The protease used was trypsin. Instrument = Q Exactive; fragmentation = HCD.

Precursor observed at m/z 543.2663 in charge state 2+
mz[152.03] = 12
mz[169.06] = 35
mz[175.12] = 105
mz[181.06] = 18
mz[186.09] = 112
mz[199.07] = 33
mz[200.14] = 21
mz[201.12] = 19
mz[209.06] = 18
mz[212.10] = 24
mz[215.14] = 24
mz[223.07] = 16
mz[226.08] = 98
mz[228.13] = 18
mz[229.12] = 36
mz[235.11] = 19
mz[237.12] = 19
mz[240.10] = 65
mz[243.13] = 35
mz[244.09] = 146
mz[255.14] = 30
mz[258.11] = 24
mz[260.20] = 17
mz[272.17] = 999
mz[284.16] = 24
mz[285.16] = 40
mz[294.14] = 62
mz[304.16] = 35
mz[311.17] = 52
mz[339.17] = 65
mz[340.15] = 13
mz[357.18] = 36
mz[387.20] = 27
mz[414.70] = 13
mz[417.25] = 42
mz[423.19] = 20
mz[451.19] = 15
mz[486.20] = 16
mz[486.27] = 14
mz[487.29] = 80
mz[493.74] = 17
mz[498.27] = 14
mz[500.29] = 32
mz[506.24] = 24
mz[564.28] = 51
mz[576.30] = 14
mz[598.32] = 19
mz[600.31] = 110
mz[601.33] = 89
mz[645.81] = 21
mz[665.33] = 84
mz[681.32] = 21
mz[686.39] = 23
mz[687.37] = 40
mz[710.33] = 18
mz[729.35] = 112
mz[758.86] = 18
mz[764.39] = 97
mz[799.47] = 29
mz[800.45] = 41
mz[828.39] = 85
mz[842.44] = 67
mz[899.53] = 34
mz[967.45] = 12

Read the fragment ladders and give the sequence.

Precursor neutral mass is 1084.518 Da (m/z 543.2663, charge state 2+).

y ladder (C-terminus first), start = water + proton (19.018):
y1 175.12: +156.10 = R
y2 272.17: +97.05 = P
y3 387.20: +115.03 = D
y4 486.27: +99.07 = V
y5 600.31: +114.04 = N
y6 729.35: +129.04 = E
y7 842.44: +113.09 = L/I
Subtract the last y ion from the whole peptide (MH+): 243.09 = possibly D + Q, or E + N, or G + W

b series, read from the N-terminus, starting from a proton (1.007):
b2 244.09: +243.08 = possibly D + Q, or E + N, or G + W
b3 357.18: +113.09 = L/I

Sequence with mass gaps: {243.08}LENVDPR. L is written for L/I.

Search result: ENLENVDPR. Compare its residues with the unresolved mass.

Gap 243.08 -> EN (243.086)
The peptide's calculated mass is 1084.515 Da.

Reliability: confident
Assigned peaks:
175.12 y1
272.17 y2
387.20 y3
486.27 y4
600.31 y5
729.35 y6
842.44 y7
244.09 b2
357.18 b3
255.14 y2-NH3
226.08 b2-H2O
339.17 b3-H2O
340.15 b3-NH3
681.32 b6-H2O
200.14 internal NL-CO
215.14 internal LE-CO
228.13 internal NL
243.13 internal LE